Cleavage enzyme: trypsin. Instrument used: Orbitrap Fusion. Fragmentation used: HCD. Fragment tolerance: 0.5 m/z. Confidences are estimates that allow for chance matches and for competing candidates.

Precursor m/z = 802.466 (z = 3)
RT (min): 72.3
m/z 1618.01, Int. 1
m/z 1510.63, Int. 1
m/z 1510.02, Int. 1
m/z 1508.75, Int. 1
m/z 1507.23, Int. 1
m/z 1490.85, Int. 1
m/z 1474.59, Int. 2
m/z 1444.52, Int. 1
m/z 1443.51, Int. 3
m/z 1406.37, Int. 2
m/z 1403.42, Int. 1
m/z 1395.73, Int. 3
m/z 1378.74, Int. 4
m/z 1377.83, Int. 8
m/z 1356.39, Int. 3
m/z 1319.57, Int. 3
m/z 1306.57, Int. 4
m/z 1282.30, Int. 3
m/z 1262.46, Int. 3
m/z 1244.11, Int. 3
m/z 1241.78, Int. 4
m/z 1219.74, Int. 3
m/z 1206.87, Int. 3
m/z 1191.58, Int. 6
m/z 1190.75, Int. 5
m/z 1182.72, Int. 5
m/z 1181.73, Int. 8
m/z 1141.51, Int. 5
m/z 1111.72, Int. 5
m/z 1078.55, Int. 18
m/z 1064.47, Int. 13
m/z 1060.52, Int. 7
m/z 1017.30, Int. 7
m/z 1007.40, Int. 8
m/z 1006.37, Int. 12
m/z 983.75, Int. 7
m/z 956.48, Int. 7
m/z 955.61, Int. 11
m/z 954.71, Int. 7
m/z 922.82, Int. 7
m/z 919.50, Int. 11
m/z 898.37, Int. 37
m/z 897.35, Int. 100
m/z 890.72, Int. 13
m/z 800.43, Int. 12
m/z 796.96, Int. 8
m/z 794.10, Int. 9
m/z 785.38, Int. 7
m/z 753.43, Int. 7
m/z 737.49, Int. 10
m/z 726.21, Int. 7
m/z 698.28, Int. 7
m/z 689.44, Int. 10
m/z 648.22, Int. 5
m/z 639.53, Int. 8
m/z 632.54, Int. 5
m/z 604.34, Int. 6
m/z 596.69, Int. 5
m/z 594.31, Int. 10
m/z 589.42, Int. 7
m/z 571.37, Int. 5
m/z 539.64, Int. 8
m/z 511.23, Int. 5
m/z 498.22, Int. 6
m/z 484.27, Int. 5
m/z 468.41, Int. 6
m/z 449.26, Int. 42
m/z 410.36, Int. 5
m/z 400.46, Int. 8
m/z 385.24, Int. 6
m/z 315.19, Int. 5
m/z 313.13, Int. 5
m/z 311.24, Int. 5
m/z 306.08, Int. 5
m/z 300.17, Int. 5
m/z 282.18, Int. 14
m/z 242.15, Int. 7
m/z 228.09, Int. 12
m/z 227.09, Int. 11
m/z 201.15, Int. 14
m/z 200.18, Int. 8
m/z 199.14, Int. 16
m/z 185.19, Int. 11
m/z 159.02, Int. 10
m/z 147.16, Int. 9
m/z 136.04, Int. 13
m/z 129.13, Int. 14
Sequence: VTVPTLKESILLTIPPGSQAGQR
Reliability: 90%
Molecular formula: C107H185N29O33
Calculated monoisotopic mass: 2404.3690 Da
Explained intensity: 44%
Bond coverage: 10 of 22
Order taken from the database: V1-T2, L6-S9, P16-R23
Ion assignments:
199.14	b4^2
201.15	b2
282.18	b3-H2O
300.17	b3
449.26	y9^2
498.22	b5
648.22	b12^2
689.44	b13-H2O^2
726.21	y14^2
800.43	y8
897.35	y9
898.37	y9 M+1
954.71	y18^2
955.61	b9
956.48	b9 M+1
1111.72	y11
1181.73	b11
1182.72	b11 M+1
1377.83	b13-H2O
1378.74	b13-H2O M+1
1395.73	b13